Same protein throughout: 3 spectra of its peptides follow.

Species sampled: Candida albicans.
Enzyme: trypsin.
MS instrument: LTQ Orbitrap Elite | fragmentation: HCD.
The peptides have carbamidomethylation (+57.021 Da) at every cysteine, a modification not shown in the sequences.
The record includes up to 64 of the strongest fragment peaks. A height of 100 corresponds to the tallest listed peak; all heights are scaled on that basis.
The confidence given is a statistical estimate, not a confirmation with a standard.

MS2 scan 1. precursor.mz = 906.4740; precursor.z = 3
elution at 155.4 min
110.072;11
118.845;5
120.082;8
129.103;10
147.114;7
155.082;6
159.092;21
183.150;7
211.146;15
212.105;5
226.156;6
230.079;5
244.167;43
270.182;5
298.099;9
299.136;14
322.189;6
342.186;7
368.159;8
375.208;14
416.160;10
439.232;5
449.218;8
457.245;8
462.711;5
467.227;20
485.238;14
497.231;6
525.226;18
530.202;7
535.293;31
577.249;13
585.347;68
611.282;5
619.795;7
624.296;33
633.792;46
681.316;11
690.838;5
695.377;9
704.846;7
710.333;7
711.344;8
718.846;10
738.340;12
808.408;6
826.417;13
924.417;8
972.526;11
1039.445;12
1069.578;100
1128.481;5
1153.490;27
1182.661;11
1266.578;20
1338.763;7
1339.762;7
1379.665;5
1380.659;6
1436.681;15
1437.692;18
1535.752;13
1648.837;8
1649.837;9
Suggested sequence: HCGGIVGGWDNLLGVIPGGSSVPIMPK (very strong, 99%)
Assignments:
147.114,y(1) +K
244.167,y(2) +P
375.208,y(3) +M
585.347,y(5) +PI
972.526,y(10)
1069.578,y(11) +P
535.293,y(11) 2+
1182.661,y(12) +I
1338.763,y(14) +GV
298.099,b(2) +HC
525.226,b(5) +GGI
624.296,b(6) +V
681.316,b(7) +G
738.340,b(8) +G
924.417,b(9) +W
462.711,b(9) 2+
1039.445,b(10) +D
1153.490,b(11) +N
577.249,b(11) 2+
1266.578,b(12) +L
633.792,b(12) 2+
1379.665,b(13) +L
1436.681,b(14) +G
718.846,b(14) 2+
1535.752,b(15) +V
1648.837,b(16) +I
129.103,y(1)-H2O
226.156,y(2)-H2O
710.333,b(14)-NH3 2+
497.231,a(5)
155.082,int. PG
183.150,int. IP-CO
211.146,int. IP
212.105,int. PGG
230.079,int. DN
270.182,int. GIV
299.136,int. PGGS
342.186,int. PIM
416.160,int. WDN
485.238,int. PGGSSV
110.072,immonium H
159.092,immonium W
1339.762,y(14) iso1
1380.659,b(13) iso1
1437.692,b(14) iso1
1649.837,b(16) iso1

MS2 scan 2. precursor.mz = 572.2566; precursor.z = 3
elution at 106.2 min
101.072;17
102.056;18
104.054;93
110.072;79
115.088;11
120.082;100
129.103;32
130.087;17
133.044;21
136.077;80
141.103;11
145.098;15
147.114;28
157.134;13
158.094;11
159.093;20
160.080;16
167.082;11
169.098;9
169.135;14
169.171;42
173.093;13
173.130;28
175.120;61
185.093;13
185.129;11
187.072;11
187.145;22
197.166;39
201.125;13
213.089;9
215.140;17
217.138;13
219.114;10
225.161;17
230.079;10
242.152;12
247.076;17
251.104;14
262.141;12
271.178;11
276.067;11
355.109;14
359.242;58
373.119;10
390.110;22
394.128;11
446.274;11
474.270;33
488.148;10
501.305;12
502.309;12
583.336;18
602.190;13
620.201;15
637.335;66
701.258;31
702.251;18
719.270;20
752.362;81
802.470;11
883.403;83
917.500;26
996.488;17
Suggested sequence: ETCDNVLMDYDALR (very strong, 99%)
Assignments:
175.120,y(1) +R
359.242,y(3) +AL
474.270,y(4) +D
637.335,y(5) +Y
752.362,y(6) +D
883.403,y(7) +M
996.488,y(8) +L
620.201,b(5)
719.270,b(6) +V
158.094,y(1)-NH3
271.178,y(2)-NH3
213.089,b(2)-H2O
373.119,b(3)-H2O
488.148,b(4)-H2O
602.190,b(5)-H2O
701.258,b(6)-H2O
702.251,b(6)-NH3
102.056,a(1)
157.134,int. AL-CO
185.129,int. AL
187.072,int. DA
230.079,int. DN
247.076,int. MD
276.067,int. CD
390.110,int. CDN
394.128,int. DYD
104.054,immonium M
133.044,immonium C(cam)
136.077,immonium Y

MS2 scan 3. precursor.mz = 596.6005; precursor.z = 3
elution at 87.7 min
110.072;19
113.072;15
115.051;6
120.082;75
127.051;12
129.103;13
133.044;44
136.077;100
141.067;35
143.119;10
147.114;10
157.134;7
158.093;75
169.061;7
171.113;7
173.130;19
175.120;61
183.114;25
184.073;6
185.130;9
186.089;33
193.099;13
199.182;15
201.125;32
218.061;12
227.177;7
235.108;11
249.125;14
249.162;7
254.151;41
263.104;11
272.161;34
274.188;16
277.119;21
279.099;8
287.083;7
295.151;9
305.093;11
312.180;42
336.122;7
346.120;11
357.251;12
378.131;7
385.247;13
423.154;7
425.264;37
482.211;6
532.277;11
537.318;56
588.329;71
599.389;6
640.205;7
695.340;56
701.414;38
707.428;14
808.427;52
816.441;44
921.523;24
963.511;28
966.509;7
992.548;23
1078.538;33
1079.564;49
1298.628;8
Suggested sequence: NACGSGYDFDIYIHR (very strong, 99%)
Assignments:
175.120,y(1) +R
312.180,y(2) +H
425.264,y(3) +I
588.329,y(4) +Y
701.414,y(5) +I
816.441,y(6) +D
963.511,y(7) +F
1078.538,y(8) +D
1298.628,y(10) +GY
186.089,b(2) +NA
346.120,b(3) +C
295.151,y(2)-NH3
169.061,b(2)-NH3
158.093,a(2)
218.061,int. CG
235.108,int. DF-CO
263.104,int. DF
279.099,int. YD
287.083,int. CGS-H2O
305.093,int. CGS
336.122,int. GYD
378.131,int. DFD
423.154,int. SGYD
110.072,immonium H
120.082,immonium F
133.044,immonium C(cam)
136.077,immonium Y
Probable co-eluting peptide: ISALIYEEVR, 2+, precursor 596.84. Ions: b(2) 201.125, b(3) 272.161, y(2) 274.188, b(4) 385.247, y(4) 532.277, y(5) 695.340, y(6) 808.427, y(8) 992.548

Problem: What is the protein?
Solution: NADH dehydrogenase [ubiquinone] flavoprotein 1, mitochondrial (NDH51, Q59TD5).

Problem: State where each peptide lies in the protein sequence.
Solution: NACGSGYDFDIYIHR (187-201), HCGGIVGGWDNLLGVIPGGSSVPIMPK (305-331), ETCDNVLMDYDALR (332-345).

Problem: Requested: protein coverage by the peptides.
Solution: A total of 56 of 490 residues (11%).